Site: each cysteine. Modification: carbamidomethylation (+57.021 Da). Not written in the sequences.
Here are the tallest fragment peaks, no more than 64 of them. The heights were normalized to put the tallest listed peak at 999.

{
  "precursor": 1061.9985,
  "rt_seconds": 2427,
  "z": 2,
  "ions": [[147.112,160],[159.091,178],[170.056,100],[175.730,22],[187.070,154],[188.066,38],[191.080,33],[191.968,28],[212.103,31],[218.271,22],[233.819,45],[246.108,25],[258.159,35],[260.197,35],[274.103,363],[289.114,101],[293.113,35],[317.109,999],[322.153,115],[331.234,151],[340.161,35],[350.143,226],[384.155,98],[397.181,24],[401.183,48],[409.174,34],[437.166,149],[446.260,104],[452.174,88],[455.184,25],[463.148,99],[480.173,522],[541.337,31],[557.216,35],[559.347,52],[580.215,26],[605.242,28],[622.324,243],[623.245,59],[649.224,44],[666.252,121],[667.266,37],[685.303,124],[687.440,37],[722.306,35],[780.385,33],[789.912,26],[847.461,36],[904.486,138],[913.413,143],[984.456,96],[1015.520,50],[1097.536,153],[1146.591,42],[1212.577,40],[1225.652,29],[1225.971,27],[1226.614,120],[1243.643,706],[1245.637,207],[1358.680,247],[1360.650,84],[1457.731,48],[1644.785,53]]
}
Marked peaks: 147.112 -> y1; 159.091 -> immonium W; 170.056 -> b2-H2O; 187.070 -> GE internal; 188.066 -> b2; 212.103 -> PN internal; 260.197 -> y2; 289.114 -> a3; 293.113 -> EY internal; 317.109 -> b3; 331.234 -> y3; 340.161 -> PNQ internal; 397.181 -> PNQG internal; 401.183 -> WVD internal; 446.260 -> y4; 452.174 -> a4; 455.184 -> DPNQ internal; 480.173 -> b4; 541.337 -> y5-H2O; 557.216 -> PNQGC internal; 559.347 -> y5; 622.324 -> y11++; 666.252 -> b5; 685.303 -> PNQGCK internal; 687.440 -> y6; 847.461 -> y7; 904.486 -> y8; 1015.520 -> y9-NH3; 1146.591 -> y10; 1225.652 -> y11-H2O; 1226.614 -> y11-NH3; 1243.643 -> y11; 1358.680 -> y12; 1457.731 -> y13
Possible sequences:
1) [Carbamyl]-SGEYWVDPNQGCKLDAIK (0.99)
Elemental formula: C92H139N25O31S; Calculated mass: 2121.9790 Da; Matched intensity: 67%; Bond coverage: 15 of 17; Source protein: Collagen alpha-1(III) chain (COL3A1, P02461); Position in protein: 1274-1291; Taxon: Homo sapiens; Precursor neutral mass: 2121.982 Da; Order not shown by the fragments: S1-G2, N9-Q10

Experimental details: The analysed material came from Homo sapiens. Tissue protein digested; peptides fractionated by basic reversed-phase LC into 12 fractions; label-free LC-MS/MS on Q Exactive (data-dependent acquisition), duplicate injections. Peptides were generated by digestion with trypsin. Precursors were fragmented using HCD.